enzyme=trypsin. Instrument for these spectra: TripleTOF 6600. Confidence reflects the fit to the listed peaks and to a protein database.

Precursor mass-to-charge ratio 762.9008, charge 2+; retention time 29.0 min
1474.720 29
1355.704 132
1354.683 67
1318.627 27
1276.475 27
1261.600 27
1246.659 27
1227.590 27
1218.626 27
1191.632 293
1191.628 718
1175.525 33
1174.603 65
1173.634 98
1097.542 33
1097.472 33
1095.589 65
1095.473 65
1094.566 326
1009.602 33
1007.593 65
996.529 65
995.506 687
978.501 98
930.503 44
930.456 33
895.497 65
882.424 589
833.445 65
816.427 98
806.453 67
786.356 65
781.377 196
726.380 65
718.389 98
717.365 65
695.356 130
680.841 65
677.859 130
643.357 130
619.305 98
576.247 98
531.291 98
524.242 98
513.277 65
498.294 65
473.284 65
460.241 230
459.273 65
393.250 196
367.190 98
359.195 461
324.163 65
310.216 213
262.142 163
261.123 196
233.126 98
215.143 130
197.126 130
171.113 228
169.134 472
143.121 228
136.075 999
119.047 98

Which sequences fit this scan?
AVYPVLTSYATPDK [99%]

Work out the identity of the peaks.
136.075 [immonium Y]; 171.113 [b2]; 261.123 [int(YP)]; 262.142 [y2]; 310.216 [int(PVL)]; 359.195 [y3]; 460.241 [y4]; 498.294 [int(PVLTS)]; 513.277 [y5-H2O]; 677.859 [y12++]; 718.389 [y13-H2O++]; 781.377 [y7]; 882.424 [y8]; 995.506 [y9]; 1094.566 [y10]; 1173.634 [y11-H2O]; 1174.603 [y11-NH3]; 1191.628 [y11]; 1354.683 [y12]

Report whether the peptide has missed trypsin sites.
No.

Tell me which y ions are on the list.
y2, y3, y4, y7, y8, y9, y10, y11 and y12.

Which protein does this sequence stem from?
Protein transport protein SEC24-like isoform X1 (LOC101491138, A0A1S2Z971), residues 615 to 628.